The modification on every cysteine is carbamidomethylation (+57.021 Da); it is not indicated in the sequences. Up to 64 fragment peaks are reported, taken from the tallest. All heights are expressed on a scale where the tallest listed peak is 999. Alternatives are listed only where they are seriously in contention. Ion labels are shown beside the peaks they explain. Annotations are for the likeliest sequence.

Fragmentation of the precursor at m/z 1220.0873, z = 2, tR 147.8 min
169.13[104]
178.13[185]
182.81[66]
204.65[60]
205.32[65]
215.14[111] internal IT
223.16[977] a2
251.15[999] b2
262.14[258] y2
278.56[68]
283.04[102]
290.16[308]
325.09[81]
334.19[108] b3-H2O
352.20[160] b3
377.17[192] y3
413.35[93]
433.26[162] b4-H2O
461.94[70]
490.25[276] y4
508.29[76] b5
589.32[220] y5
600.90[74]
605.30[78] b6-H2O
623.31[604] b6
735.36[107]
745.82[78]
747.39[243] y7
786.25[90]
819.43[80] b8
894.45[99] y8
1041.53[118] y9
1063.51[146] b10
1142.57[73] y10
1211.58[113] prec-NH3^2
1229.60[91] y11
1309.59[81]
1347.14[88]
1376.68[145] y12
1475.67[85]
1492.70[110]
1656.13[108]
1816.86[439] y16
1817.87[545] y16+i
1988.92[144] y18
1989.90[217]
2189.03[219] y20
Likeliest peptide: HITVGDPVEDFSTFFSAVIDDK
Match confidence: almost certain, 99%
PTMs: none
Monoisotopic mass: 2438.1642 Da
Precursor mass error: -1.7 ppm
Intensity explained: 75%
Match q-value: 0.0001
Source protein: L-glutamate gamma-semialdehyde dehydrogenase (ALDH4A1, A0A671VPN3)
Residues: 155-176
Taxon: Sparus aurata
Order taken from the database: H1-I2, P7-V8, E9-D10, S16-A17, D21-K22

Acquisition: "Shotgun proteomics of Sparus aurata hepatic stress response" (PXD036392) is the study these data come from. The origin of the sample is Sparus aurata. The sample: material: liver; trial: overcrowding; time: 54 days. The peptides result from digestion with trypsin. MS/MS acquired on Q Exactive.